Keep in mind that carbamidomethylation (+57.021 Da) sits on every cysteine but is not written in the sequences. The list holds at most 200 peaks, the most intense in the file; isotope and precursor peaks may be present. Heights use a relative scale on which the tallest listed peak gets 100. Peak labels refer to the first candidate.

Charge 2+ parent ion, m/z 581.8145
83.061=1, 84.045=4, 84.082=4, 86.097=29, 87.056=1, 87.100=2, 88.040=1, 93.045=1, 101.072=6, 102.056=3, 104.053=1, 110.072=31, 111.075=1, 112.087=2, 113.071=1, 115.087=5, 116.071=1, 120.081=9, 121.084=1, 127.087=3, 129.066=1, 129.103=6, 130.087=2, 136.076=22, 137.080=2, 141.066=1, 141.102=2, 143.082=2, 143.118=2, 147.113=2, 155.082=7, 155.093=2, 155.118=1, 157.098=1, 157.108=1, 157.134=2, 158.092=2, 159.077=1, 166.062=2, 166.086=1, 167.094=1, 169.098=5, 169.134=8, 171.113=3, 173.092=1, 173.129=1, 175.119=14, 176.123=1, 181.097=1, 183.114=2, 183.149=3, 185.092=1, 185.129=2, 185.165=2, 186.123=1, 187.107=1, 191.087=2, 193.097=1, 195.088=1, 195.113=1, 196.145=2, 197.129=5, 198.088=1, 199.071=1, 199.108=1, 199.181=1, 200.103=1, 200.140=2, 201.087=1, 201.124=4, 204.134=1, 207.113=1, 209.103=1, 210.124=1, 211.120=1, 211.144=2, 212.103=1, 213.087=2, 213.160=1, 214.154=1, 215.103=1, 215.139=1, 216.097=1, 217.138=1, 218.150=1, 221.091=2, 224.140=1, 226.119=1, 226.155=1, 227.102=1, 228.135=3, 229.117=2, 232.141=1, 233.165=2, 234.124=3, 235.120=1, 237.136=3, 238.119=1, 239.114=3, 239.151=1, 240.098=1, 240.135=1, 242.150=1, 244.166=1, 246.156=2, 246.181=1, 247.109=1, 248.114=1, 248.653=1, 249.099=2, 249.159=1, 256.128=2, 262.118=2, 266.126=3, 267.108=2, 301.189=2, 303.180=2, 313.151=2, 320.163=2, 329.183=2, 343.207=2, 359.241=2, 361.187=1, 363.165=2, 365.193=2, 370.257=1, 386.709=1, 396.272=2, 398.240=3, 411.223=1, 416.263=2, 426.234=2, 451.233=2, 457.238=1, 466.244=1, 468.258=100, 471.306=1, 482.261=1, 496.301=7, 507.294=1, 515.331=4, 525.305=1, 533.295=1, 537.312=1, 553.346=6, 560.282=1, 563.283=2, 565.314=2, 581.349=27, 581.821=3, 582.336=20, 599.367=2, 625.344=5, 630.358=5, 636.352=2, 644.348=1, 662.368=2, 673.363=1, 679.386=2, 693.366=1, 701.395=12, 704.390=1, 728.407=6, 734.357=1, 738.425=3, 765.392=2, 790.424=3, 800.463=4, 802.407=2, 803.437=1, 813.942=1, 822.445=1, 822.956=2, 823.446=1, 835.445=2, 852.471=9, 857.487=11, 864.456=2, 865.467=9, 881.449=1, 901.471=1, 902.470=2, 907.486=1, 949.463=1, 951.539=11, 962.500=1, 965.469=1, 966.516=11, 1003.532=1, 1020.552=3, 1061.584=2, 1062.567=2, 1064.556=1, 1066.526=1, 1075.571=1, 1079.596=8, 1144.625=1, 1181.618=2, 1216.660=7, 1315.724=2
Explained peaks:
mz,ion
84.045,imm(Q-NH3)
86.097,imm(L/I)
87.100,imm(L/I) isotope
88.040,imm(D)
101.072,imm(Q)
112.087,imm(R-NH3)
115.087,a2+
136.076,imm(Y)
137.080,imm(Y) isotope
143.082,b2+
157.108,y1-H2O+
158.092,y1-NH3+
175.119,y1+
176.123,y1+ isotope
228.135,internal-GVA
303.180,y2+
320.163,internal-YGV
363.165,b4+
416.263,y3+
515.331,y4+
630.358,y5+
701.395,y6+
800.463,y7+
857.487,y8+
1003.532,y9-NH3+
1020.552,y9+
First choice: AAYGVADVLQR [99%]
Mods: none; Formula: C51H83N15O16; Mass error: +0.2 ppm; Explained intensity: 22%; From protein: CoA-binding domain-containing protein (SRIMR7_36790, A0ABY3ZD58); Residues: 393-403; Residues whose order the peaks leave open: none

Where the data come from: Organism of origin: Streptomyces rimosus subsp. rimosus. Recorded for this sample: material: cells. Protein digestion was performed with trypsin. Source instrument: Q Exactive HF. The software merged each recognised isotope cluster into one peak at charge 1.